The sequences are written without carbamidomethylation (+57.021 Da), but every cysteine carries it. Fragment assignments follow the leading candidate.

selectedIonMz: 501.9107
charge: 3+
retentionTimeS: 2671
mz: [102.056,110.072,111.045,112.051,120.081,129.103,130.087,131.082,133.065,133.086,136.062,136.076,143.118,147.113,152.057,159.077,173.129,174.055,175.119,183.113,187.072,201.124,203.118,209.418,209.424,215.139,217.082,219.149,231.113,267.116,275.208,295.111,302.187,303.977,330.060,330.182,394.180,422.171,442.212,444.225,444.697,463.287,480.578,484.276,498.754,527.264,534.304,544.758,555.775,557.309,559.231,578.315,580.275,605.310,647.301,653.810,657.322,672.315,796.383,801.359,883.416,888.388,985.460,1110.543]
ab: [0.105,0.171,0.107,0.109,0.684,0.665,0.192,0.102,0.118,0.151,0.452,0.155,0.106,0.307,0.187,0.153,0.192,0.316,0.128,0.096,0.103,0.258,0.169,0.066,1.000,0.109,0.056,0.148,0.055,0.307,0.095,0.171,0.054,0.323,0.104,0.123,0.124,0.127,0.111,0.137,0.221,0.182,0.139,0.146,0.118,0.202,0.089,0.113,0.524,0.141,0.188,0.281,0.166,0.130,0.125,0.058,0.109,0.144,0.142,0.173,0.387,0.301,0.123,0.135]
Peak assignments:
mz,ion
147.113,y1 +K
275.208,y2 +K
463.287,y4 +TS
578.315,y5 +D
796.383,y6 +W[+31.9898]
883.416,y7 +S
442.212,y7++
498.754,y8++ +L
527.264,y9++ +G
1110.543,y10 +G
555.775,y10++
605.310,y11++ +V
295.111,b2 +M[+15.9949]F
394.180,b3 +V
129.103,y1-H2O
130.087,y1-NH3
231.113,b2-CH4SO
330.182,b3-CH4SO
444.225,b5-CH4SO
557.309,b6-CH4SO
267.116,a2
480.578,precursor-CH4SO+++
120.081,imm(F)
First choice: M[+15.9949]FVGGLSW[+31.9898]DTSKK
Posterior probability: 90%
Elemental formula: C66H102N16O22S; Mass error: +1.8 ppm; Share of listed intensity explained: 43%; Bonds covered: 10 of 12; Protein: Heterogeneous nuclear ribonucleoprotein A/B (Hnrnpab, Q99020); Protein positions: 77-89; Measured neutral mass: 1502.710 Da; Residues the ladder does not order: M1-F2, T10-S11

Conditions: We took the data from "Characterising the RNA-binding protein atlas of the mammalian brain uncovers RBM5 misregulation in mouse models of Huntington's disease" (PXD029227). Species of origin: Mus musculus. Sample conditions: material: brain hemisphere dissociated cells; genotype: wild type (R6/2 littermate); treatment: UV cross-linked (254 nm); extract: oligo(dT) pull-down of RNA-bound peptides; method: Q Exactive HF, C18 nanoLC, DDA. For digestion, trypsin was used. The peptide ions were fragmented by HCD.